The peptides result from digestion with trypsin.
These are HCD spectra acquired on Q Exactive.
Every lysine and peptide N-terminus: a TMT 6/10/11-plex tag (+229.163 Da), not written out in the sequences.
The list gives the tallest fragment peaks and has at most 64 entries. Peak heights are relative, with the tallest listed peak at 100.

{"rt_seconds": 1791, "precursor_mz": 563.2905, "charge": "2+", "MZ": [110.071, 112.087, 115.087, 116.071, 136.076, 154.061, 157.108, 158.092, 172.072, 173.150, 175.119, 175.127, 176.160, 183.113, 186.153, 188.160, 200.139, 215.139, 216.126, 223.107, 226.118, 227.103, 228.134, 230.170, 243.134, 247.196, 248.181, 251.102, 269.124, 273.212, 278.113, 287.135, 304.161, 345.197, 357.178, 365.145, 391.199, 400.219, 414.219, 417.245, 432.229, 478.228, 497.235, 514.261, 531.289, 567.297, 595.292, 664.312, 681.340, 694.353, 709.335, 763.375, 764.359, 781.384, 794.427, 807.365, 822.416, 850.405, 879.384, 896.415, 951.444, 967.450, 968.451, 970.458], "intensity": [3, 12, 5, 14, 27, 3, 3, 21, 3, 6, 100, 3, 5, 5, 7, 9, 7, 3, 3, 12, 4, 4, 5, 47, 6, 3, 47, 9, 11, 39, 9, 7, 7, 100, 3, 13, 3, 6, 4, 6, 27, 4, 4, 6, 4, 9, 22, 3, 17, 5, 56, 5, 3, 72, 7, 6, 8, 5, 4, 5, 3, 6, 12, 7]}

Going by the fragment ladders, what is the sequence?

The precursor at m/z 563.2905 with charge 2+ has a neutral mass of 1124.566 Da.

Reading the y ions from the C-terminus, with water plus a proton (19.018) as the start:
y1 175.119: +156.101 = R
y2 304.161: +129.042 = E
y3 417.245: +113.084 = L/I
y4 531.289: +114.044 = N
y5 694.353: +163.064 = Y
y6 781.384: +87.031 = S
Between the last y ion and the whole peptide (MH+): 344.19 = maybe D, after taking off the terminal +229.16

We read the b series from the N-terminus, starting from a proton (1.007):
b1 345.197: +344.190 = maybe D, after taking off the terminal +229.16
b2 432.229: +87.032 = S
b3 595.292: +163.063 = Y
b4 709.335: +114.043 = N
b5 822.416: +113.081 = L/I
Delta mass, final b ion to full peptide (MH+ minus water): 285.15 = a gap that may be E + R, or V + W (this step gives no order)

Putting the steps together: [344.190]SYNLER. This is not a full sequence. Any L could be I.

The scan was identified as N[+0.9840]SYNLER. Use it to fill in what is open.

- [+229.1629]-N[+0.9840]: calculated 344.190, observed 344.190
Whole peptide: calculated 1124.566 Da, measured 1124.566.

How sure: 0.99
Peak assignments:
m/z 175.12: y1
m/z 304.16: y2
m/z 417.25: y3
m/z 531.29: y4
m/z 694.35: y5
m/z 781.38: y6
m/z 391.20: y6++
m/z 345.20: b1
m/z 432.23: b2
m/z 595.29: b3
m/z 709.34: b4
m/z 822.42: b5
m/z 157.11: y1-H2O
m/z 158.09: y1-NH3
m/z 287.14: y2-NH3
m/z 400.22: y3-NH3
m/z 514.26: y4-NH3
m/z 763.38: y6-H2O
m/z 764.36: y6-NH3
m/z 414.22: b2-H2O
m/z 567.30: a3
m/z 681.34: a4
m/z 794.43: a5
m/z 200.14: NL-CO internal
m/z 215.14: LE-CO internal
m/z 223.11: SY-CO internal
m/z 228.13: NL internal
m/z 243.13: LE internal
m/z 251.10: SY internal
m/z 278.11: YN internal
m/z 357.18: NLE internal
m/z 365.15: SYN internal
m/z 478.23: SYNL internal
m/z 112.09: imm(R-NH3)
m/z 136.08: imm(Y)
m/z 230.17: whole tag